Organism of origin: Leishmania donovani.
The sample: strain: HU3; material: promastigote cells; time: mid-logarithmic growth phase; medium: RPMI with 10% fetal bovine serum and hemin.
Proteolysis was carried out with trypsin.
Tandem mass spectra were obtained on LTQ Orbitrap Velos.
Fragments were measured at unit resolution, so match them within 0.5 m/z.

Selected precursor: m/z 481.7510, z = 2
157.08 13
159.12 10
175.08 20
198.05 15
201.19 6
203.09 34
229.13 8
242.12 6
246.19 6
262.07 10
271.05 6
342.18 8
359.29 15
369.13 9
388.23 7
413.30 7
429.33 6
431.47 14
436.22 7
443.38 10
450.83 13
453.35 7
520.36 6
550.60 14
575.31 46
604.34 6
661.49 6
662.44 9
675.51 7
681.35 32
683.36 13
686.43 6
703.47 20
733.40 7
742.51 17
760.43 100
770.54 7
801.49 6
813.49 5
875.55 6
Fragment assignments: [(246.19, "y2 +AR"), (359.29, "y3 +L"), (575.31, "y5 +TD"), (703.47, "y6 +Q"), (760.43, "y7 +G"), (431.47, "y8++ +T"), (203.09, "b2 +TT"), (388.23, "b4 +GQ"), (604.34, "b6 +TD"), (157.08, "y1-H2O"), (229.13, "y2-NH3"), (342.18, "y3-NH3"), (686.43, "y6-NH3"), (242.12, "b3-H2O"), (175.08, "a2 or y1")]
Peptide matches: {"TTGQTDLAR": "99%"}
Monoisotopic mass: 961.4829 Da
Precursor mass error: +4.7 ppm
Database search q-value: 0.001
Order taken from the database: T5-D6, A8-R9